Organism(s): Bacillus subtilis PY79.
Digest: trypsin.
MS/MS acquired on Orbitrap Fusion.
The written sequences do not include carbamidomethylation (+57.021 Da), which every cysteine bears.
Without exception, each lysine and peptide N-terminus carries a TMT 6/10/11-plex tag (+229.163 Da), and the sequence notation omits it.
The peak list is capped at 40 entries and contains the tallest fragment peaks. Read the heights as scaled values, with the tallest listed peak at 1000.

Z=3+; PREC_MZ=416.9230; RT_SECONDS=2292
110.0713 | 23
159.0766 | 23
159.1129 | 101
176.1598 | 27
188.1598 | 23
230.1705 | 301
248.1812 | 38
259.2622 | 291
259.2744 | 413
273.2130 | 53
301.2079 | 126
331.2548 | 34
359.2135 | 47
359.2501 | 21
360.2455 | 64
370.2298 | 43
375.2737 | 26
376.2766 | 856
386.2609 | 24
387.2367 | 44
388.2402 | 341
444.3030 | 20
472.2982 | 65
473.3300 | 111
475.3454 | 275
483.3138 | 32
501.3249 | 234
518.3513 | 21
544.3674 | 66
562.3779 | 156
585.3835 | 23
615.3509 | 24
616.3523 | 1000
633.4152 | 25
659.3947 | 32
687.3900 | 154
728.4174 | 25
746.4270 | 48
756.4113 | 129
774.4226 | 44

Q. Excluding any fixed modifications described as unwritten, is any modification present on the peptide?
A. No modifications to list.

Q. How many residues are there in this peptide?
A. It contains 8 residues.

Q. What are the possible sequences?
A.
  ASLDASVK (99%)

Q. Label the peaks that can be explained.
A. internal-AS (159.08), cleaved tag (230.17), a1 (273.21), b1 (301.21), y1-NH3 (359.25), a2 (360.25), b2-H2O (370.23), y1 (376.28), b2 (388.24), a3 (473.33), y2 (475.35), b3-H2O (483.31), b3 (501.32), y3-H2O (544.37), y3 (562.38), b4 (616.35), y4 (633.42), a5 (659.39), b5 (687.39), a6 (746.43), b6-H2O (756.41), b6 (774.42)

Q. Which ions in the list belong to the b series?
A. b1, b2, b3, b4, b5 and b6.

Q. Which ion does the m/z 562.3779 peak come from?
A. The peak at m/z 562.3779 is the ion y3, which here means the last 3 residues (SVK), charge 1+.

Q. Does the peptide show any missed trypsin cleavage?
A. Missed cleavages: none.